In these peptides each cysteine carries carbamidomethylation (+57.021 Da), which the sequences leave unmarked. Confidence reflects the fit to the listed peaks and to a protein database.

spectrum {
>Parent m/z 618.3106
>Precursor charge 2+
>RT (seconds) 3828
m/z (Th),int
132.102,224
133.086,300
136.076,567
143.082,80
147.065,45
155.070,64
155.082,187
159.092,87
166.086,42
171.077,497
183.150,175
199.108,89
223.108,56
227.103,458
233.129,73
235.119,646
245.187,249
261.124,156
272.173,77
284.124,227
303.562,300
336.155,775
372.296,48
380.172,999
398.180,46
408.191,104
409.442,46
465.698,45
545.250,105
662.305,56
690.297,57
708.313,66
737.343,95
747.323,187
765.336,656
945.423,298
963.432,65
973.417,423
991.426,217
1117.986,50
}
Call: HPYFYGPELL (confidence 99%)
Modified residues: none | Calculated mass: 1234.6023 Da | Precursor error: +3.5 ppm | Share of listed intensity explained: 66% | Backbone bonds with an ion: 7 of 9 | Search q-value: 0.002 | Source protein: Albumin (ALB, P35747) | Organism: Equus caballus | Measured neutral mass: 1234.607 Da
Fragment matches: 380.172 is b3-H2O; 765.336 is b6; 235.119 is b2; 136.076 is immonium Y; 227.103 is internal PE; 973.417 is b8-H2O; 245.187 is y2; 284.124 is internal GPE; 132.102 is y1; 991.426 is b8; 155.082 is internal GP; 747.323 is b6-H2O; 261.124 is internal PY; 545.250 is b4; 408.191 is internal PYF; 737.343 is a6; 199.108 is internal PE-CO; 233.129 is internal PY-CO; 708.313 is b5; 963.432 is a8; 690.297 is b5-H2O; 398.180 is b3

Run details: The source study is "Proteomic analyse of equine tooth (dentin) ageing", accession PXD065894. This one is from Equus caballus. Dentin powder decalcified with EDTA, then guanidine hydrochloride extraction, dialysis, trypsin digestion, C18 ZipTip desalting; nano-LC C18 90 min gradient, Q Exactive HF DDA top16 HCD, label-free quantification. Proteins were proteolysed with trypsin. What were the spectra measured on? Q Exactive HF.